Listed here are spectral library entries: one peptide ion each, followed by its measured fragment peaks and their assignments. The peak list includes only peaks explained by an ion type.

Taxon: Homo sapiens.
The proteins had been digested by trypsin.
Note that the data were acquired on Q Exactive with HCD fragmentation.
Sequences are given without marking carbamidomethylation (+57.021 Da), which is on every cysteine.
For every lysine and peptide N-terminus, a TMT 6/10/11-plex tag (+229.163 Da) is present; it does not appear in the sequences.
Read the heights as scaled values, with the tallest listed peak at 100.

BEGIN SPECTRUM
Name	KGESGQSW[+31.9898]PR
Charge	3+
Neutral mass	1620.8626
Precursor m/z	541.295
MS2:
230.170:100 <tag ion>,
272.171:73 <y2>,
175.119:63 <y1>,
523.306:42 <b6++>,
566.821:35 <b7++>,
255.145:31 <y2-NH3>,
675.854:22 <b8++>,
387.250:21 <b3++>,
666.851:15 <b8-H2O++>,
1035.450:13 <y9>,
158.092:9 <y1-NH3>,
459.277:8 <b5++>,
430.766:7 <b4++>,
849.381:5 <y7>,
294.217:4 <b1++>
END SPECTRUM
Posterior probability: 90%